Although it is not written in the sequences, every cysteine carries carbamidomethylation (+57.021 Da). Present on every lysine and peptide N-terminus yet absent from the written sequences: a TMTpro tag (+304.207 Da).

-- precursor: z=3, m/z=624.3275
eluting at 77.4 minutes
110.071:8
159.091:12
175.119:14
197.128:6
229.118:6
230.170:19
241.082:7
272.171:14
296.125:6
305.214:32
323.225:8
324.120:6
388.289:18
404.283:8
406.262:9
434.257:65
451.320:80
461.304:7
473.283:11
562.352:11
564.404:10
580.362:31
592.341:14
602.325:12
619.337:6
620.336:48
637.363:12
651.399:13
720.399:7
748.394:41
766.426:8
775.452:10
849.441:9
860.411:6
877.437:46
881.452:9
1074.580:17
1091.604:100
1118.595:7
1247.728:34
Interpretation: EWQELDDAEK (99%)
Modifications: only the fixed ones
Molecular formula: C70[13C]14H129N15[15N]4O28
Explained intensity: 58%
Backbone bonds with an ion: 9 of 9
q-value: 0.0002
Protein: 26S proteasome non-ATPase regulatory subunit 2 (Psmd2, Q8VDM4)
Location: 169-178
Labelled peaks: {"W immonium": 159.09, "int LD": 229.12, "intact tag": 305.21, "a(1)": 406.26, "b(1)": 434.26, "y(1)": 451.32, "y(2)-H2O": 562.35, "y(2)": 580.36, "a(2)": 592.34, "b(2)-H2O": 602.33, "b(2)": 620.34, "y(3)": 651.40, "a(3)": 720.40, "b(3)": 748.39, "y(4)": 766.43, "a(4)": 849.44, "b(4)-NH3": 860.41, "b(4)": 877.44, "y(5)": 881.45}

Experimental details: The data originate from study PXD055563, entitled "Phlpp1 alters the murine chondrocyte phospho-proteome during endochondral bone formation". The sample under study is from Mus musculus. Conditions of this sample: material: chondrocytes; extract: total protein (unenriched); fraction: 01. The proteins were cleaved with trypsin. Measurements were performed with Orbitrap Fusion Lumos as the instrument.